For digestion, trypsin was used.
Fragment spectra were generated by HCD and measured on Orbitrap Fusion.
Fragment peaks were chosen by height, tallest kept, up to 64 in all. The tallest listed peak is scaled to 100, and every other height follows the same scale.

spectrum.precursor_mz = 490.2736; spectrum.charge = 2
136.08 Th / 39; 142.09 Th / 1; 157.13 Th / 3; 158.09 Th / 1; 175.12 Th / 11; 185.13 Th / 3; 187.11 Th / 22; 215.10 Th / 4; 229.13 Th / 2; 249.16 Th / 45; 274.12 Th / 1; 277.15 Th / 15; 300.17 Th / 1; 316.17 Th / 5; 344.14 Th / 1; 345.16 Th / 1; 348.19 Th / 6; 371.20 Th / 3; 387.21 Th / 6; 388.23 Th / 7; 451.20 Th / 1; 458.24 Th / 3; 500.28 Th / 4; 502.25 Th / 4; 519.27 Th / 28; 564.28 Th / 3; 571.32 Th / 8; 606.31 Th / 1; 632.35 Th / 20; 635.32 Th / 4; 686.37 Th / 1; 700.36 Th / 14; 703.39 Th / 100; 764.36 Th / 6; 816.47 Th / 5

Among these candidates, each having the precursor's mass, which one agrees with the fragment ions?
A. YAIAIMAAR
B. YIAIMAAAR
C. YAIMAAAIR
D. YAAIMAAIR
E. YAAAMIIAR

Answer B: YIAIMAAAR.

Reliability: 99%
Fragment ions:
* 175.12 = y1
* 388.23 = y4
* 519.27 = y5
* 632.35 = y6
* 703.39 = y7
* 816.47 = y8
* 277.15 = b2
* 348.19 = b3
* 158.09 = y1-NH3
* 229.13 = y2-NH3
* 300.17 = y3-NH3
* 371.20 = y4-NH3
* 502.25 = y5-NH3
* 686.37 = y7-NH3
* 249.16 = a2
* 157.13 = internal IA-CO
* 185.13 = internal IA
* 274.12 = internal MAA
* 316.17 = internal AIM
* 345.16 = internal MAAA
* 387.21 = internal AIMA
* 136.08 = Imm-Y